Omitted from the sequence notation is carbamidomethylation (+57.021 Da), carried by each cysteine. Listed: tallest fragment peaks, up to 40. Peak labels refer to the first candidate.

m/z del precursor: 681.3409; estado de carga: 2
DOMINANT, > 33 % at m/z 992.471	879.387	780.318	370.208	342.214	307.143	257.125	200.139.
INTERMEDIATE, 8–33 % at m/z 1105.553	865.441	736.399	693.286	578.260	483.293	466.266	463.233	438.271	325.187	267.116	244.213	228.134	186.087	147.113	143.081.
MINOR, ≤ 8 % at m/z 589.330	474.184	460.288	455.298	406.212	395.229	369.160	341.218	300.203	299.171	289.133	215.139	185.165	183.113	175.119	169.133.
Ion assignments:
- 147.113: y(1)
- 307.143: y(2)
- 406.212: y(3)
- 463.233: y(4)
- 578.260: y(5)
- 693.286: y(6)
- 780.318: y(7)
- 879.387: y(8)
- 992.471: y(9)
- 1105.553: y(10)
- 143.081: b(2)
- 257.125: b(3)
- 370.208: b(4)
- 483.293: b(5)
- 289.133: y(2)-H2O
- 466.266: b(5)-NH3
- 342.214: a(4)
- 455.298: a(5)
- 186.087: internal AN
- 200.139: internal NI-CO
- 228.134: internal NI
- 299.171: internal ANI
- 341.218: internal NIL
Candidate: AANILVSDDGVCK [0.99]
Formula: C56H96N16O21S | From protein: non-specific serine/threonine protein kinase (EHI_156670, C4MB14) | Protein positions: 147-159 | Species: Entamoeba histolytica | Observed mass: 1360.667 Da

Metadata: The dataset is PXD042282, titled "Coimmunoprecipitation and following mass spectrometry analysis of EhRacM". The sample was prepared from Entamoeba histolytica HM-1:IMSS. Experimental condition: strain: HM-1:IMSS; material: trophozoites; genotype: empty vector (pEhEx-HA mock); treatment: DSP crosslinking; medium: BIS medium; extract: anti-HA co-immunoprecipitation eluate. Enzyme used for proteolysis: trypsin. The instrument was Orbitrap Fusion Lumos.